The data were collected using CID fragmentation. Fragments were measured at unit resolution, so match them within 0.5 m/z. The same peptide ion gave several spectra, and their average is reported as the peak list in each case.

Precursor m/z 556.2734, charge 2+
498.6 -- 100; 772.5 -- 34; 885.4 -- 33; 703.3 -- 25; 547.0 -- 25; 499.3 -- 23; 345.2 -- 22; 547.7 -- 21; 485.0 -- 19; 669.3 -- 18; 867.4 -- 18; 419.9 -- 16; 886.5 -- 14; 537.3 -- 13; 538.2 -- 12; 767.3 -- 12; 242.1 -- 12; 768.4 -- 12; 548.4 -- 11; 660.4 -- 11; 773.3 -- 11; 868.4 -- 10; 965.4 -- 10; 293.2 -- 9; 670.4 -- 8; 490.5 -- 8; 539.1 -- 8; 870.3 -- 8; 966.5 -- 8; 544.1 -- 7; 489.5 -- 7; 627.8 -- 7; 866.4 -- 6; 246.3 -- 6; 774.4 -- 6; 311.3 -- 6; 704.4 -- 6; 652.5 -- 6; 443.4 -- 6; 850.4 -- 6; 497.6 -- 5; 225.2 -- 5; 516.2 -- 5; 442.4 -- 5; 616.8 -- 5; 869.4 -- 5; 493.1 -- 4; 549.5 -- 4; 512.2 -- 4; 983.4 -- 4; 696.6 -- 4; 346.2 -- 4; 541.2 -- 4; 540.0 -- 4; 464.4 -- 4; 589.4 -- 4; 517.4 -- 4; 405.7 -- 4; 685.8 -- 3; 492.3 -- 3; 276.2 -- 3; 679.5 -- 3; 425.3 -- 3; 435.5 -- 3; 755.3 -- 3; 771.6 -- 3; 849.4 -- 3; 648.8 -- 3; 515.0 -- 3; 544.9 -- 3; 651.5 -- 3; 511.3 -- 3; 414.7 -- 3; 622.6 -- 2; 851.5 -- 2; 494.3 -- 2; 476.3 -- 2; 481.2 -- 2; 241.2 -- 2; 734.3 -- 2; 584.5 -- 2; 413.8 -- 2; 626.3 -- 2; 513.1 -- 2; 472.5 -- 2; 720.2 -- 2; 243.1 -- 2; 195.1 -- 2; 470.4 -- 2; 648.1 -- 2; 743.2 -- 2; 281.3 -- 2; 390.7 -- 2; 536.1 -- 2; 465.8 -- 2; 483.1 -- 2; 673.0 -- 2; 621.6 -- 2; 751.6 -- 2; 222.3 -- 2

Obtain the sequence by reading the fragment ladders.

The precursor at m/z 556.2734 with charge 2+ has a neutral mass of 1110.532 Da.

y ions: C-terminus first, starting mass water plus a proton (19.018):
y2 246.3: +227.3 = possibly A + R, or K/Q + V, or L/I + N
y3 345.2: +98.9 = V
y? 703.3: +358.1 = a stretch that the mass alone does not identify
y? 870.3: +167.0 = a stretch that the mass alone does not identify
y? 983.4: +113.1 = L/I
Spacing between the final y ion and MH+: 128.1 = K/Q

b ladder, starting at 1.007 for a proton, read from the N-terminus:
b2 242.1: +241.1 = possibly K/Q + L/I
b? 767.3: +525.2 = a stretch that the mass alone does not identify
b? 866.4: +99.1 = V
b? 965.4: +99.0 = V
From the final b ion to the full peptide (MH+, water subtracted): 128.1 = K/Q

Combined: (K/Q)L(167.0 Da)(358.1 Da)VV(K/Q). These steps give only the mass of each gap. L stands for leucine or isoleucine, which have the same mass.

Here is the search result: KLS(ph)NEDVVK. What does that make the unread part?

S(ph) weighs 166.998, for the gap of 167.0.
NED weighs 358.112, for the gap of 358.1.
Peptide mass: 1110.532 Da (calculated).

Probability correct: 99%
Peak annotations: [(225.2, "b2-NH3"), (242.1, "b2"), (246.3, "y2"), (311.3, "b3-H3PO4"), (345.2, "y3"), (425.3, "b4-H3PO4"), (669.3, "b6-H3PO4"), (670.4, "b6-H3PO4 iso1"), (703.3, "y6"), (704.4, "y6 iso1"), (767.3, "b6"), (772.5, "y7-H3PO4"), (773.3, "y7-H3PO4 iso1"), (849.4, "b7-NH3"), (866.4, "b7"), (867.4, "b8-H3PO4"), (868.4, "b8-H3PO4 iso1"), (870.3, "y7"), (885.4, "y8-H3PO4"), (886.5, "y8-H3PO4 iso1"), (965.4, "b8"), (983.4, "y8")]